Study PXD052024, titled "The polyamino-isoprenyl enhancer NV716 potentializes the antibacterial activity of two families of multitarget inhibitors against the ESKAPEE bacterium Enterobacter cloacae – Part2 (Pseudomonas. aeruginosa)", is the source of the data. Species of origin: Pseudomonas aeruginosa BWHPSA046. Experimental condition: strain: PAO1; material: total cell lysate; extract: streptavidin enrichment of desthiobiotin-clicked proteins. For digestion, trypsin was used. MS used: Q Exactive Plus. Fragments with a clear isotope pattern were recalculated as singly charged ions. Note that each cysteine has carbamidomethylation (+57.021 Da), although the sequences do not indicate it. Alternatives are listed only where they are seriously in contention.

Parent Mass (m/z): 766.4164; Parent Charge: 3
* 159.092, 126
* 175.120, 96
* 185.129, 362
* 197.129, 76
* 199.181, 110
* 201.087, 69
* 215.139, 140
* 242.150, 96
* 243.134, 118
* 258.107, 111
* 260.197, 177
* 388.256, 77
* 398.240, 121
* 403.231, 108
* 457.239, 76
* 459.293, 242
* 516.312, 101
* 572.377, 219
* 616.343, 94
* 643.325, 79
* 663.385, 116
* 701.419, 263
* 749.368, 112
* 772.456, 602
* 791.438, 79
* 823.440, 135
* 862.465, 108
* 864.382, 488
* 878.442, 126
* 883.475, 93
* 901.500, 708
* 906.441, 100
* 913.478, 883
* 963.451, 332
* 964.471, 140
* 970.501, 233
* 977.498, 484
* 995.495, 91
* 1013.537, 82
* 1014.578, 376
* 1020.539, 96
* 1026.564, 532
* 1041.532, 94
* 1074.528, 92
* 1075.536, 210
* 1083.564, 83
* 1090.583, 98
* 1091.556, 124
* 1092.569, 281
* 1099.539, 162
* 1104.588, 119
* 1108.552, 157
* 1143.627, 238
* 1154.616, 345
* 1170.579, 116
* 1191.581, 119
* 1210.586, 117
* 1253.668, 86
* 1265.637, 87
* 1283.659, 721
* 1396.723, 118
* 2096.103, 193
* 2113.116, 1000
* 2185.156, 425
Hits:
1. IASTSRPAEIQELEAELAQLK - near certain, 99%
Mods: none
Share of listed intensity explained: 59%
Bond coverage: 15 of 20
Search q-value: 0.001
Peak annotations:
185.129,b2
201.087,int. AE
215.139,int. EI-CO
242.150,int. IQ
243.134,int. EI
258.107,int. QE
260.197,y2
388.256,y3
457.239,b9^2
459.293,y4
572.377,y5
616.343,b6
701.419,y6
772.456,y7
901.500,y8
913.478,b9
1013.537,y18^2
1014.578,y9
1026.564,b10
1092.569,y20^2
1143.627,y10
1154.616,b11
1253.668,y11-H2O
1283.659,b12
2096.103,y19-NH3
2113.116,y19